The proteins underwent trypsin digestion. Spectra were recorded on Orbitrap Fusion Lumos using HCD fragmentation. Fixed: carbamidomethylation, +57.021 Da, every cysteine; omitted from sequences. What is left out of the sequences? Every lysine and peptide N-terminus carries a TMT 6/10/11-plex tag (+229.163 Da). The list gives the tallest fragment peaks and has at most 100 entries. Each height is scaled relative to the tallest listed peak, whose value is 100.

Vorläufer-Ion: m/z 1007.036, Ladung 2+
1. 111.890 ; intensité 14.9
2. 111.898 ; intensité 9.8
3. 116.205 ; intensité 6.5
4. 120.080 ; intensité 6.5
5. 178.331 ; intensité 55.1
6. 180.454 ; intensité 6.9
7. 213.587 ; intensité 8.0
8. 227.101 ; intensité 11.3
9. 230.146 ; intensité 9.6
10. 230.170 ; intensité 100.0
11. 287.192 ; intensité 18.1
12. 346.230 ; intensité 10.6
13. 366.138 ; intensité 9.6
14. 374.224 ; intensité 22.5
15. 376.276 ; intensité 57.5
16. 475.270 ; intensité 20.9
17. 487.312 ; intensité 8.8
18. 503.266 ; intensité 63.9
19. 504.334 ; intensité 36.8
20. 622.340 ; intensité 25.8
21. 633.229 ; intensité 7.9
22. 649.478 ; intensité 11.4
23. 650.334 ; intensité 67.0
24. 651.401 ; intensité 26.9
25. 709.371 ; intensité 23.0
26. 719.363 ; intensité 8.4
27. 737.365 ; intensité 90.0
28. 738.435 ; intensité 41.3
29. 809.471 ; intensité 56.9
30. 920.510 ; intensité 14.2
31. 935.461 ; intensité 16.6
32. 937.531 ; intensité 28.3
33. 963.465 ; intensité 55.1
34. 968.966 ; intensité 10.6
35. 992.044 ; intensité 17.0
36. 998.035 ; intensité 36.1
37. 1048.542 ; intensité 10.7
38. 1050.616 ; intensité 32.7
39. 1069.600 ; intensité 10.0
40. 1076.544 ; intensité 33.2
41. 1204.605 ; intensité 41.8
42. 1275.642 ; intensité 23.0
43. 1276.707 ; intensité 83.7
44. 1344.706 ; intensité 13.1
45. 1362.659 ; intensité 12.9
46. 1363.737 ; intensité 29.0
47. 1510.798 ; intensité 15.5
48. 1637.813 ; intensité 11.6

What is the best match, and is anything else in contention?
GSEFSPELQASFQK
Confidence in the match: secure, 99%
Also possible: none found

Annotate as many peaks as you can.
intact tag = 230.170, b5 = 737.365, y9 = 1276.707, b4 = 650.334, b3 = 503.266, y1 = 376.276, y5 = 809.471, b7 = 963.465, b9 = 1204.605, y4 = 738.435, y2 = 504.334, p-H2O²⁺ = 998.035, b8 = 1076.544, y7 = 1050.616, y10 = 1363.737, y6 = 937.531, y3 = 651.401, a4 = 622.340, b10 = 1275.642, a5 = 709.371, b2 = 374.224, a3 = 475.270, b1 = 287.192, y11 = 1510.798, y6-NH3 = 920.510, b11 = 1362.659, b13 = 1637.813, PE internal = 227.101, a2 = 346.230, y2-NH3 = 487.312, b5-H2O = 719.363, immonium F = 120.080

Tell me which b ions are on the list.
b1, b2, b3, b4, b5, b7, b8, b9, b10, b11 and b13.

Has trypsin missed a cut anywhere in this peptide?
None.

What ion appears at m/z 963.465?
The ion observed at m/z 963.465 is b7. It represents the first 7 residues (GSEFSPE), charge 1+.